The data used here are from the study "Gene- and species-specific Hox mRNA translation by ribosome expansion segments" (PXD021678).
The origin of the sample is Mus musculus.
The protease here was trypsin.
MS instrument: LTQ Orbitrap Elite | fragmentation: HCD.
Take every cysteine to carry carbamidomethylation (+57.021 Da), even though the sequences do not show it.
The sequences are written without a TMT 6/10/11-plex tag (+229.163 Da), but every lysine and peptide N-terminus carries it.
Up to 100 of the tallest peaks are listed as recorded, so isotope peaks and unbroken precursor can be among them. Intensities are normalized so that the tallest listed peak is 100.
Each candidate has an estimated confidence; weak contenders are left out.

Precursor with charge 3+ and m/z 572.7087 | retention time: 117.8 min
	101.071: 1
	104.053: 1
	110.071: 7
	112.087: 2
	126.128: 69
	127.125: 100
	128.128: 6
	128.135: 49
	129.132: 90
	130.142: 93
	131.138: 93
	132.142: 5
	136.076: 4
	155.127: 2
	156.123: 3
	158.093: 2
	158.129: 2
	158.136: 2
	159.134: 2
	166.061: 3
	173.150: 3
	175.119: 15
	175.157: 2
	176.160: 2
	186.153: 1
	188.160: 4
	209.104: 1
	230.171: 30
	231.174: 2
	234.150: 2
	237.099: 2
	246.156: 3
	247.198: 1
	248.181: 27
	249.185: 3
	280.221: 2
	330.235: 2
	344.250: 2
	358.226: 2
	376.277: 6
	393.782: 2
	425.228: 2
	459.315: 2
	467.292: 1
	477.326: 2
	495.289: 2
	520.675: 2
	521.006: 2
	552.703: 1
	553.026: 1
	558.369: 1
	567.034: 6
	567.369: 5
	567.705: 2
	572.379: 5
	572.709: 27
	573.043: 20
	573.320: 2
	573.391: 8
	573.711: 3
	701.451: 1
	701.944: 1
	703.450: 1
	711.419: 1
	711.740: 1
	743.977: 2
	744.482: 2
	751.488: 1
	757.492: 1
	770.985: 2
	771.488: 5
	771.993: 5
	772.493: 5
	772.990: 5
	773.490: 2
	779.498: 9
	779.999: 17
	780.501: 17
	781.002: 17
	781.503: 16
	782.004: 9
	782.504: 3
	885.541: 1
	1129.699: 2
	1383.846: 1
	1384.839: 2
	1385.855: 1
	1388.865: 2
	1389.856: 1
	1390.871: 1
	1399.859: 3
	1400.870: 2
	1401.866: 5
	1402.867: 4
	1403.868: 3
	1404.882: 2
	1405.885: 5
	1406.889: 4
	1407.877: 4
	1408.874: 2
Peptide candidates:
1. KQVQKLER (high)
Mods: only the fixed ones
Elemental formula: C68[13C]12H141N18[15N]3O19
Error: +1.0 ppm
Explained intensity: 70%
Protein's organism: Mus musculus
Observed mass: 1715.104 Da
Stretches of unproven order: Q2-E7
Peak labels:
- 101.071: imm(Q)
- 112.087: imm(R-NH3)
- 126.128: reporter ion
- 127.125: reporter ion
- 128.128: reporter ion
- 128.135: reporter ion
- 129.132: reporter ion
- 130.142: reporter ion
- 131.138: reporter ion
- 132.142: reporter ion 13C
- 158.093: y(1)-NH3+
- 175.119: y(1)+
- 230.171: cleaved tag
- 231.174: cleaved tag 13C
- 567.034: prec-NH3+++
- 567.369: prec-NH3+++ 13C
- 567.705: prec-NH3+++ 13C2
- 572.709: prec+++
- 573.043: prec+++ 13C
- 757.492: y(4)-NH3+
- 771.488: b(7)++
- 771.993: b(7)++ 13C
- 772.493: b(7)++ 13C2
- 772.990: b(7)++ 13C3
- 885.541: y(5)-NH3+
- 1129.699: y(7)+